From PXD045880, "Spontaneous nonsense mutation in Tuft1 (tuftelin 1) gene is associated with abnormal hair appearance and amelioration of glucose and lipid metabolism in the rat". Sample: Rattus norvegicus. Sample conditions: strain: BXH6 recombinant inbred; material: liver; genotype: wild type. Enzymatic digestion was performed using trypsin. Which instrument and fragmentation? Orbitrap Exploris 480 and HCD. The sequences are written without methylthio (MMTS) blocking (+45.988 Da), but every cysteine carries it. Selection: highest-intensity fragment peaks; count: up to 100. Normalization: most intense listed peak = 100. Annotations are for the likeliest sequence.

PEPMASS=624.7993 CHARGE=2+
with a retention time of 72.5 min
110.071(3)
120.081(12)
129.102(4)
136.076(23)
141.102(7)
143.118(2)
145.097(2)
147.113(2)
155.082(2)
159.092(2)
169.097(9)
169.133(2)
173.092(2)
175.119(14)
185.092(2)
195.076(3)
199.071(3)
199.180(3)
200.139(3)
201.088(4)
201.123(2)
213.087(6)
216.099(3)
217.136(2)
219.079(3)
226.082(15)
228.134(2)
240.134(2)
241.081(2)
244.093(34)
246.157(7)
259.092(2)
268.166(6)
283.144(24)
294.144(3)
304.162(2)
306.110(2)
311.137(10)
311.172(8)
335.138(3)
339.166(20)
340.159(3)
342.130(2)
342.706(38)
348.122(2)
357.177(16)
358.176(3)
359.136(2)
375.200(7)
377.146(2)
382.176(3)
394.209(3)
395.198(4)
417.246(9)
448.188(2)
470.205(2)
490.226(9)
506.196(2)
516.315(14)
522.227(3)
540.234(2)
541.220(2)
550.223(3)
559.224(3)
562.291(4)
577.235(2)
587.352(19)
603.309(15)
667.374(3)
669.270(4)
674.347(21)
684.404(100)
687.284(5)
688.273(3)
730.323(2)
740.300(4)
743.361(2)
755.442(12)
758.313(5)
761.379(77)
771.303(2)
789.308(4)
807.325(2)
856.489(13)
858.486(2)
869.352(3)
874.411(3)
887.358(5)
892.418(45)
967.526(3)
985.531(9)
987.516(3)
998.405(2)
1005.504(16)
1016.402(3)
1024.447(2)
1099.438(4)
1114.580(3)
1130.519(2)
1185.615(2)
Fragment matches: 761.379: y7; 892.418: y8; 244.093: b2; 674.347: y6; 339.166: b3-H2O; 1005.504: y9; 357.177: b3; 226.082: b2-H2O; 603.309: y5; 175.119: y1; 490.226: y4; 375.200: y3; 246.157: y2; 216.099: a2; 358.176: y3-NH3; 743.361: y7-H2O; 470.205: b4-H2O
Peptide call: ENLMSALDEAR
How sure: 99%
Could also be: none
Calculated monoisotopic mass: 1247.5816 Da; Matched intensity: 38%; Backbone bonds with an ion: 9 of 10; Residues whose order the peaks leave open: E1-N2